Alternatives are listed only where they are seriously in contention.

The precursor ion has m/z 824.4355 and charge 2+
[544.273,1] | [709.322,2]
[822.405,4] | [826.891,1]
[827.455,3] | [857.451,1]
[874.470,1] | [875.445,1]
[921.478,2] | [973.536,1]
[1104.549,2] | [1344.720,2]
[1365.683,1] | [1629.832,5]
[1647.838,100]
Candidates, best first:
  LGLNDK(hib)VLFDNTGR - low
Identified fragments: 709.322 -> y6 | 822.405 -> y7 | 921.478 -> y8

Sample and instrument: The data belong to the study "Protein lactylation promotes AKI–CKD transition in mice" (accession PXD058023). Taxonomy: Mus musculus. Protease for the digest: trypsin. The measurements were made on timsTOF Pro. Note that fragments of known charge are reported as if singly charged.